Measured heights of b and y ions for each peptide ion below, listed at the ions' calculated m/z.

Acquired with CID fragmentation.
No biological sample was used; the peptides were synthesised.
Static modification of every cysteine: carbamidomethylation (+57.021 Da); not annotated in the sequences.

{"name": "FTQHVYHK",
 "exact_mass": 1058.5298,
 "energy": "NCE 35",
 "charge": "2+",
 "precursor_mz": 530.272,
 "masses": [249.123,307.158,377.182,406.214,447.235,456.738,514.241,546.303,613.309,683.362,811.421],
 "heights": [20,30,10,20,90,65,45,35,100,60,30],
 "annotation": ["b2","b5++","b3","y6++","y3","y7++","b4","y4","b5","y5","y6"]}

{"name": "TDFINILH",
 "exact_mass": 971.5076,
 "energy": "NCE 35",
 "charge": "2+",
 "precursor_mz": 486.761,
 "masses": [156.077,217.082,269.161,364.150,378.724,382.245,477.234,496.288,591.277,609.372,704.361,756.440,817.445,871.467],
 "heights": [6,44,11,33,30,8,17,55,4,47,3,100,3,3],
 "annotation": ["y1","b2","y2","b3","y6++","y3","b4","y4","b5","y5","b6","y6","b7","y7"]}

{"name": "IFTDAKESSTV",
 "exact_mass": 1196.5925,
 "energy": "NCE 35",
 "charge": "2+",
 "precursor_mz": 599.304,
 "masses": [219.134,261.160,306.166,362.207,469.227,477.234,490.240,522.241,540.764,542.761,548.271,650.336,676.366,721.373,805.409,836.400,892.441,937.447,979.473,1080.521,1084.516],
 "heights": [3,21,2,8,7,8,2,6,25,12,15,8,3,12,6,16,12,100,8,4,4],
 "annotation": ["y2","b2","y3","b3","y9++","b4","b9++","y5","b10++","y10++","b5","y6","b6","y7","b7","y8","b8","y9","b9","b10","y10"]}

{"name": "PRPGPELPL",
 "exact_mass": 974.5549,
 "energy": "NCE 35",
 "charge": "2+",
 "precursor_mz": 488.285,
 "masses": [229.155,254.161,342.239,374.211,408.235,422.737,634.331,722.408,747.415],
 "heights": [71,26,6,10,3,24,8,31,100],
 "annotation": ["y2","b2","y3","b7++","b4","b8++","b6","y7","b7"]}

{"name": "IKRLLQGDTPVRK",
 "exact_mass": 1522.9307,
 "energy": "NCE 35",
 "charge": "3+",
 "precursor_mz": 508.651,
 "masses": [201.645,250.171,300.695,376.761,402.282,462.785,499.335,600.383,624.456,641.883,689.420,705.931,715.410,772.431,924.562],
 "heights": [18,18,55,18,18,82,100,55,27,36,27,36,9,45,27],
 "annotation": ["y3++","y4++","y5++","b6++","y3","b8++","y4","y5","b5","y11++","b12++","y12++","y6","y7","b8"]}

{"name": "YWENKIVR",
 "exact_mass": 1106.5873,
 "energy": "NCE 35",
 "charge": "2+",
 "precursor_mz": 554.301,
 "masses": [175.119,274.187,315.208,350.150,379.730,387.271,467.245,472.769,479.193,515.366,593.235,629.409,721.330,758.452,834.414,933.483,944.531],
 "heights": [7,9,2,34,4,18,2,47,10,12,1,37,3,100,4,9,4],
 "annotation": ["y1","y2","y5++","b2","y6++","y3","b7++","y7++","b3","y4","b4","y5","b5","y6","b6","b7","y7"]}